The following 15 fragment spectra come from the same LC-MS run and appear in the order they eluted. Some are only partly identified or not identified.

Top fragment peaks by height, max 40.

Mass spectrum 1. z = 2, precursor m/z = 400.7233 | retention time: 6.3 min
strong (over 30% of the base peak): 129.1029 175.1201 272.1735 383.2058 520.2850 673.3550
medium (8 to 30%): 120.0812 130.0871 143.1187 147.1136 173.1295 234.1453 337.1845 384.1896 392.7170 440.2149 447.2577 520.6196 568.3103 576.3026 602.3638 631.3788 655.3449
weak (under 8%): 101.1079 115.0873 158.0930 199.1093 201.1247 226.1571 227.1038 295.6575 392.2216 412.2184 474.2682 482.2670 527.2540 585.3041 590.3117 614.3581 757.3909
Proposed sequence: not identified

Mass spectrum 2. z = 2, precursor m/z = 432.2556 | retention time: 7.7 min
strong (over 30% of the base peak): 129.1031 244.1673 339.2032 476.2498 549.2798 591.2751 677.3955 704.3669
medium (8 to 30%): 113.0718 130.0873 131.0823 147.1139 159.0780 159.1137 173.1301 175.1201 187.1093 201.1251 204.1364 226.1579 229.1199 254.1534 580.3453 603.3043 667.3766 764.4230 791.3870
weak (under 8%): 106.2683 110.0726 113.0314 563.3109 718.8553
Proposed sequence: VSPFTGKK, probability 80%
Annotated peaks: y1 +K (147.1139), y5 (580.3453), y6 +P (677.3955), y6++ (339.2032), y7 +S (764.4230), b2 +VS (187.1093), y1-H2O (129.1031), y1-NH3 (130.0873), y5-NH3 (563.3109), a2 (159.1137)

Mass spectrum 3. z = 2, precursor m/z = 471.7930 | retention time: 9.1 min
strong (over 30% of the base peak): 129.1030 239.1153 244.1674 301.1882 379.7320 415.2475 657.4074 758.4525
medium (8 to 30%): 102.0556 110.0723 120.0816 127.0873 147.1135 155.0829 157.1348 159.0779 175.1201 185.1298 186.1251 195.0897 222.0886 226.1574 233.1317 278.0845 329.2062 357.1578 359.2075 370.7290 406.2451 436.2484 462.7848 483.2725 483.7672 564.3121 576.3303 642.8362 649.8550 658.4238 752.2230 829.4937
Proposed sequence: LATGKLPSR, probability 80%
Annotated peaks: y1 +R (175.1201), y3 +PS (359.2075), y6 +GKL (657.4074), y6++ (329.2062), y7 +T (758.4525), y7++ (379.7320), y8 +A (829.4937), y8++ (415.2475), b2 +LA (185.1298), y7-H2O++ (370.7290), y8-H2O++ (406.2451), a2 (157.1348), p-H2O++ (462.7848)

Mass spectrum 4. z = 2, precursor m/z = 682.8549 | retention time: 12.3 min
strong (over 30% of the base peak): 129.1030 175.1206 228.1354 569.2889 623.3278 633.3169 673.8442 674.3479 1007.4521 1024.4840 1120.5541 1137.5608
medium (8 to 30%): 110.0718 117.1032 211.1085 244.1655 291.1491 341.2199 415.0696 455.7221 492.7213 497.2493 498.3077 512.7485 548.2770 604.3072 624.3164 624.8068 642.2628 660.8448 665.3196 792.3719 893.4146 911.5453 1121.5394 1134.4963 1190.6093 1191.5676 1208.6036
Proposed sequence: VQINTGEYRER, probability 95%
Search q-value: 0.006
Annotated peaks: y1 +R (175.1206), y4 +YRE (623.3278), y7++ +TGE (455.7221), y8 +N (1024.4840), y8++ (512.7485), y9 +I (1137.5608), y9++ (569.2889), y10++ +Q (633.3169), b2 +VQ (228.1354), b3 +I (341.2199), y6-NH3 (792.3719), y7-NH3 (893.4146), y8-NH3 (1007.4521), y10-H2O++ (624.3164), y10-NH3++ (624.8068), b2-NH3 (211.1085), p-H2O++ (673.8442)

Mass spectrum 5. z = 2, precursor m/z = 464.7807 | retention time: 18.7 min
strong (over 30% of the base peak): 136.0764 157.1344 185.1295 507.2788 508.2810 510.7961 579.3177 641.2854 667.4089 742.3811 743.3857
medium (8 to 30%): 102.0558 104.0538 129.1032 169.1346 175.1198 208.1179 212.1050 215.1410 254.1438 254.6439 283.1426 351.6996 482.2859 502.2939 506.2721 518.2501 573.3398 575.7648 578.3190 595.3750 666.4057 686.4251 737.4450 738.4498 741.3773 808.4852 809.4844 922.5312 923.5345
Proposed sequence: ELLAQINK, probability 65%
Annotated peaks: y4 (502.2939), y5 +A (573.3398), y6 +L (686.4251), y1-H2O (129.1032), a1 (102.0558), a2 (215.1410)

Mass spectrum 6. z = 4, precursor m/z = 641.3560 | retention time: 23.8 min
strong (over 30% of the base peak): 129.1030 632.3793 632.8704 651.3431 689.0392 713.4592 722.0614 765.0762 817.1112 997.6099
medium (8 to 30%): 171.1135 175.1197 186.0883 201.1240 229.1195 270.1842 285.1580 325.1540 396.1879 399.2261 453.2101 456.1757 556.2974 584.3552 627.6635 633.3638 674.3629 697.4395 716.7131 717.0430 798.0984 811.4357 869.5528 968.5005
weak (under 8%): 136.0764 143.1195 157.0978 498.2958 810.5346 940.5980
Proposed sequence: LGVEVIAVDRYPNAPAMQVAHRR, probability 90%
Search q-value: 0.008
Annotated peaks: y1 +R (175.1197), y12++ (674.3629), y14+++ +RY (556.2974), y16+++ +VD (627.6635), y17+++ +A (651.3431), y18+++ +I (689.0392), y19+++ +V (722.0614), y20+++ +E (765.0762), y21+++ +V (798.0984), y22+++ +G (817.1112), b2 +LG (171.1135), b3 +V (270.1842), b4 +E (399.2261), b5 +V (498.2958), a2 (143.1195), int(GV-CO) (129.1030), int(GV) (157.0978), int(VE-CO) (201.1240), int(VE) (229.1195), Imm-Y (136.0764)
Looks chimeric with: QGVGAGVPLTGVVK, charge 2, m/z 641.38; its peaks: b2 (186.0883), b3 (285.1580), y7 (713.4592), y9 (869.5528), y11 (997.6099)

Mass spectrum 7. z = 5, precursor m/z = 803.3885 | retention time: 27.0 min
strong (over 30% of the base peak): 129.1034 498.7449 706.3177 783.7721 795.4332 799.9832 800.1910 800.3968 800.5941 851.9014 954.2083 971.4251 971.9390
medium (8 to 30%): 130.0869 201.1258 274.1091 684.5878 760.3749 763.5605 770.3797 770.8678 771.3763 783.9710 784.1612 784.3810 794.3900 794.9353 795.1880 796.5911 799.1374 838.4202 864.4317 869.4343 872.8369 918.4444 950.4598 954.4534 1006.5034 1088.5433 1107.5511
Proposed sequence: no confident match

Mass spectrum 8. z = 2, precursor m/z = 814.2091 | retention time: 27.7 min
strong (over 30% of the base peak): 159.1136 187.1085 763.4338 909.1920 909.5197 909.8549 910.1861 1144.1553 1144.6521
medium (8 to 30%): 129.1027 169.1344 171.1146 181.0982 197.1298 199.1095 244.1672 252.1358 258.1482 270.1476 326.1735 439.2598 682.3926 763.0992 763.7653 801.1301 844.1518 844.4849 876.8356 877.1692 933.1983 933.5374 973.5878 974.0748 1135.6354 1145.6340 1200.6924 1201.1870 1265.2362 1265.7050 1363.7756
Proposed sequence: none found

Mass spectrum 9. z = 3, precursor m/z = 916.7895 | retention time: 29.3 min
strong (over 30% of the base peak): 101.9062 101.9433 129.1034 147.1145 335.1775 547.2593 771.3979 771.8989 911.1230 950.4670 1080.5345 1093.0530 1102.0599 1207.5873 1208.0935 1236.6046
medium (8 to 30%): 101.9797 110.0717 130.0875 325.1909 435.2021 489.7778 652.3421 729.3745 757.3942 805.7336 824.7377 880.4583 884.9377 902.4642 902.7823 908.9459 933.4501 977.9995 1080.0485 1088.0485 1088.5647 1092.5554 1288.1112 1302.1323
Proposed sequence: YRDRPWVGVQFHPESVFTPDGMK, probability 60%
Annotated peaks: y1 +K (147.1145), y3 +GM (335.1775), y5 +PD (547.2593), y11 (1207.5873), b3 +YRD (435.2021), b12++ (771.3979), y1-H2O (129.1034), y1-NH3 (130.0875), b18-H2O++ (1092.5554), b18-NH3++ (1093.0530), p-NH3+++ (911.1230), Imm-H (110.0717), b12++ isotope (771.8989)

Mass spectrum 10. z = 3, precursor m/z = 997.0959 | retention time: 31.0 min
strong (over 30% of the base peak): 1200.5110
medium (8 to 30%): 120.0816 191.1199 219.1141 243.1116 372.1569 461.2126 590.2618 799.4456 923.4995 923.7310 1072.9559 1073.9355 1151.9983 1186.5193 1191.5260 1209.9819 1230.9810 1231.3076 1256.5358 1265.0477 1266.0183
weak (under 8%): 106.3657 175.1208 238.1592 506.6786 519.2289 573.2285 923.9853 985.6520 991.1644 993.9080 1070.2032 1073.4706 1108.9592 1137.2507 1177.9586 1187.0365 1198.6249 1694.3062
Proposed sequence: no confident match

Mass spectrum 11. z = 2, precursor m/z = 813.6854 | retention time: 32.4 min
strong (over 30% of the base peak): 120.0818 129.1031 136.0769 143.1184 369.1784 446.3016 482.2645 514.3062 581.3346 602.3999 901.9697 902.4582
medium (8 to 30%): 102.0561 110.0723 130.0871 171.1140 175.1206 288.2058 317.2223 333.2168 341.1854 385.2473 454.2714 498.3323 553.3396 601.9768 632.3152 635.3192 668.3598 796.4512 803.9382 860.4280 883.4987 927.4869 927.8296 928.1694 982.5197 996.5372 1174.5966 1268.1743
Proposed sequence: not identified

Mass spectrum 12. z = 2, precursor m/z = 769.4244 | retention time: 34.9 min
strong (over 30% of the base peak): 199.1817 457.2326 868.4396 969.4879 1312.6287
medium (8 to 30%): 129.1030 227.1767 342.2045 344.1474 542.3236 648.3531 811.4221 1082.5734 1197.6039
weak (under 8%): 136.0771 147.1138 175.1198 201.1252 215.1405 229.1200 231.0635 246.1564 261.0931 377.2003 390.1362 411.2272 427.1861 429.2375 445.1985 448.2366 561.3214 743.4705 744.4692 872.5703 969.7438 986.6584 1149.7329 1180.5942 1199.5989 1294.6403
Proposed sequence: no reliable match

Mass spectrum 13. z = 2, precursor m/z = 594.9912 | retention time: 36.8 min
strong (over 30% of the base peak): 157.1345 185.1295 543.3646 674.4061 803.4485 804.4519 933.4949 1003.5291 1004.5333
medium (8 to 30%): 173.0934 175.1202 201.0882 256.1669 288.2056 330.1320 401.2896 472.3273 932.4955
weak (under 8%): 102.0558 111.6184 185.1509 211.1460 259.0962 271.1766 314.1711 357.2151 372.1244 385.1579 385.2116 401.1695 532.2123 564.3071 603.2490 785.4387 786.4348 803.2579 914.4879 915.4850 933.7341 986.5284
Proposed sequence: not identified
Seems to contain ions of: ALAEEMAAILR, charge 2, m/z 594.33; its peaks: y1 (175.1202), b2 (185.1295), b3 (256.1669), y2 (288.2056), y3 (401.2896), y4 (472.3273), y5 (543.3646), y6 (674.4061), y7 (803.4485), y9 (1003.5291)

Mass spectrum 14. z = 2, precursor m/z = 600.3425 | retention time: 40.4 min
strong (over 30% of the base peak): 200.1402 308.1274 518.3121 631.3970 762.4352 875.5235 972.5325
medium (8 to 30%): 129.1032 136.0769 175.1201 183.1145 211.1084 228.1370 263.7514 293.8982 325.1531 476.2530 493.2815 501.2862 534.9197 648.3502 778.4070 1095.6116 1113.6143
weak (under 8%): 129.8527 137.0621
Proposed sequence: none found

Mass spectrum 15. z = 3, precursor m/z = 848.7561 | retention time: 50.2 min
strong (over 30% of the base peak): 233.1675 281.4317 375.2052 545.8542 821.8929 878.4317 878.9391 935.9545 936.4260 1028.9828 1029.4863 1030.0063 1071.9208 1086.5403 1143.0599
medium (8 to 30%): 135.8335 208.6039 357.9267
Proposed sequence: FLNLWDLPEDWAQRLEPMDR, probability 90%
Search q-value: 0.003
Annotated peaks: y13++ (821.8929), y14++ +L (878.4317), y15++ +D (935.9545), y16++ +W (1028.9828), b3 +FLN (375.2052), a2 (233.1675), y14++ isotope (878.9391), y16++ isotope (1029.4863)

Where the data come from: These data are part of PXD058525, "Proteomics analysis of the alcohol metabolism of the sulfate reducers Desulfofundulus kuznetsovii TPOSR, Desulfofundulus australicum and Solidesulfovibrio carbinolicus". Experimental condition: material: cells; genotype: wild type; treatment: electron donor: ethanol; dose: 20 mM; medium: sulfate basal medium with cobalt and vitamin B12; time: mid-exponential phase. Digestion enzyme: trypsin. Precursors were fragmented using HCD; instrument: Orbitrap Exploris 480.